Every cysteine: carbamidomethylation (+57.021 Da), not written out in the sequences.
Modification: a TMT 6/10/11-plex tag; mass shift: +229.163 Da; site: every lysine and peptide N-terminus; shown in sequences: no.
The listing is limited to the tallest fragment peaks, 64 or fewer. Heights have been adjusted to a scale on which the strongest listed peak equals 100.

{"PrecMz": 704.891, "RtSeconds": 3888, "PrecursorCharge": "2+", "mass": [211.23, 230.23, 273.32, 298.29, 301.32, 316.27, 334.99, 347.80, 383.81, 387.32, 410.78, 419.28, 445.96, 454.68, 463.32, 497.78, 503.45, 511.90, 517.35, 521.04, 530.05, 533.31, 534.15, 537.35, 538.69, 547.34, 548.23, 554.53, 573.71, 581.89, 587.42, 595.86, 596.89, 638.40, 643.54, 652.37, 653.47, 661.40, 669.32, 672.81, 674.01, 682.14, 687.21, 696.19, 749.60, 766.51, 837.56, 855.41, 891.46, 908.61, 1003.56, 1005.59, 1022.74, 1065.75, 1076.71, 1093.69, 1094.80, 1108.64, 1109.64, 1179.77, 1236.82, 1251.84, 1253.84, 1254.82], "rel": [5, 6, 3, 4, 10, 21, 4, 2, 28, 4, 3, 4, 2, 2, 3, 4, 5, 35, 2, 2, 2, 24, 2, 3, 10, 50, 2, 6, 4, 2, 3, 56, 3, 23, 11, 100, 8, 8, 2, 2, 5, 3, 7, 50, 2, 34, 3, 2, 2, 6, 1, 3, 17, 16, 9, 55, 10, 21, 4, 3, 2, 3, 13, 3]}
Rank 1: APRPDAANAPLS
Estimated probability: 0.99
Not ruled out: none close
Modifications: only the fixed ones; Calculated monoisotopic mass: 1407.7673 Da; Cleavages seen: 8 of 11; From protein: Glycine-rich RNA binding protein (PAPYR_9071, A0ABQ8U990); Position in protein: 437-448; Cleavage: one end was not made by the enzyme; Order not shown by the fragments: P2-R3, P4-D5
Annotation: 316.27: y3 +PLS, 387.32: y4 +A, 643.54: y7 +AAN, 855.41: y9 +PD, 1108.64: y11 +PR, 301.32: b1 +A, 554.53: b3 +PR, 766.51: b5 +PD, 908.61: b7 +AA, 1022.74: b8 +N, 511.90: b8(2+), 1093.69: b9 +A, 547.34: b9(2+), 595.86: b10(2+) +P, 652.37: b11(2+) +L, 298.29: y3-H2O, 537.35: b3-NH3, 749.60: b5-NH3, 1005.59: b8-NH3, 1076.71: b9-NH3, 273.32: a1, 1065.75: a9, 696.19: precursor-H2O(2+), 1094.80: b9 iso1, 1109.64: y11 iso1

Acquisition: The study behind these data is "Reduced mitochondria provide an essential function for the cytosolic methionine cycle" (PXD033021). The sample material stems from Paratrimastix pyriformis. The sample: material: cells; tmt channels: differential centrifugation subcellular fractions (LOPIT). Enzymatic digestion was performed using trypsin. Measured on Orbitrap Fusion (CID). Fragment m/z values are accurate only to about 0.5.